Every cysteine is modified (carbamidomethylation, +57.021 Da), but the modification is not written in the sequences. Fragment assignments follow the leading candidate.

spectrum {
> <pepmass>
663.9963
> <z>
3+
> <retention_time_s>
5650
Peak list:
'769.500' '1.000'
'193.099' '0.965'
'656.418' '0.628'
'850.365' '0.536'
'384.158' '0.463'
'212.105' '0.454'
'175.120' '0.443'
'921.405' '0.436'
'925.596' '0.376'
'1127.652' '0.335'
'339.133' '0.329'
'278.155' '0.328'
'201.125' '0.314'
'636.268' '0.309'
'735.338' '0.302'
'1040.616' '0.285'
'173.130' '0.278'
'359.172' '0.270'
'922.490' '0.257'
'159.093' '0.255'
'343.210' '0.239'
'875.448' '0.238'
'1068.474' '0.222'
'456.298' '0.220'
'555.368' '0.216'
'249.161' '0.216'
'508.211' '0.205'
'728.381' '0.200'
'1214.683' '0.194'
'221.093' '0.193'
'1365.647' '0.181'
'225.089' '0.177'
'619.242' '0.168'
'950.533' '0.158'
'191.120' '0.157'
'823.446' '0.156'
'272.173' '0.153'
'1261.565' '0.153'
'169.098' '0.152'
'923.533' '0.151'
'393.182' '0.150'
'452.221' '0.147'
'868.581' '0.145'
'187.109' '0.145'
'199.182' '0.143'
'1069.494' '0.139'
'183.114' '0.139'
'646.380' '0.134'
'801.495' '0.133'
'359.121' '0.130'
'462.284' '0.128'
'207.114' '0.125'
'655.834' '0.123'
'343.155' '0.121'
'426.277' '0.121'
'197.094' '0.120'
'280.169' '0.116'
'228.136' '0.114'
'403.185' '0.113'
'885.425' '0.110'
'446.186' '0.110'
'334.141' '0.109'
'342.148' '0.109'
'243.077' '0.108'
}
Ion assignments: 278.155 (y(2) +MK), 393.182 (y(3) +D), 197.094 (y(3)^2), 508.211 (y(4) +D), 636.268 (y(5) +Q), 735.338 (y(6) +V), 850.365 (y(7) +D), 921.405 (y(8) +A), 1068.474 (y(9) +F), 1365.647 (y(12) +PTV), 221.093 (b(2) +GY), 384.158 (b(3) +Y), 823.446 (b(7)), 619.242 (y(5)-NH3), 359.172 (y(6)-H2O^2), 193.099 (a(2)), 334.141 (internal FAD), 359.121 (internal QDD)
Top hit: GYYIKPTVFADVQDDMK
Match probability: 0.99
Calculated monoisotopic mass: 1988.9554 Da; Error: +5.9 ppm; Matched intensity: 34%; From protein: Mitochondrial aldehyde dehydrogenase (692889, Q2F5Y9); Measured neutral mass: 1988.967 Da
Further peaks fit a co-eluting peptide: LSSDGVLTVIAPR [z=2] - 175.120 (y(1)), 201.125 (b(2)), 272.173 (y(2)), 343.210 (y(3)), 403.185 (b(4)), 456.298 (y(4)), 555.368 (y(5)), 769.500 (y(7)), 1040.616 (y(10)), 1127.652 (y(11)), 1214.683 (y(12))

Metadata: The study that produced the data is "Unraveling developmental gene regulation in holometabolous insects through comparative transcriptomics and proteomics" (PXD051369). The sample material stems from Bombyx mori. Sample conditions: material: whole animal; time: egg, freshly laid (white); stage: egg. The digest was prepared with trypsin. MS instrument: Orbitrap Exploris 480 | fragmentation: HCD.